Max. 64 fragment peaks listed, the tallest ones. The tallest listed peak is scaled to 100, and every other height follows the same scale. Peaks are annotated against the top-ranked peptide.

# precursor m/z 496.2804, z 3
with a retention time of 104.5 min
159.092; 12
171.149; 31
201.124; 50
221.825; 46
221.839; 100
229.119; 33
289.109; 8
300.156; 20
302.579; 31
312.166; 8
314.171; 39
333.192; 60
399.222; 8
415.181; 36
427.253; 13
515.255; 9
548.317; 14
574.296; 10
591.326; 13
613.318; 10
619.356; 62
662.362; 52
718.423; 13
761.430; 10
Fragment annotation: 333.192 -> y2 +WK | 591.326 -> y4 +SK[+43.0058] | 662.362 -> y5 +A | 761.430 -> y6 +V | 314.171 -> b3 +VVD | 427.253 -> b4 +L | 613.318 -> b6 +AD | 574.296 -> y4-NH3 | 171.149 -> a2 | 300.156 -> DLA internal | 399.222 -> VDLA internal | 415.181 -> DLAD internal | 159.092 -> imm(W)
Candidate: VVDLADIVASK[+43.0058]WK (probable)
Elemental formula: C68H111N17O20
Theoretical neutral mass: 1485.8191 Da
Mass error: +0.2 ppm
Bonds covered: 7 of 12
Protein: Glyceraldehyde-3-phosphate dehydrogenase (KK1_044143, A0A151QX09)
Protein's organism: Cajanus cajan
Neutral mass: 1485.819 Da
Residues whose order the peaks leave open: V1-D3, A5-D6, S10-K11, W12-K13

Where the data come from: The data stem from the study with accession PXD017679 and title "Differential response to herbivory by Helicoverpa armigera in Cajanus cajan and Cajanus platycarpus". Taxon: Cajanus cajan. Conditions of this sample: material: leaf. The protease used was trypsin. MS/MS acquired on Q Exactive HF.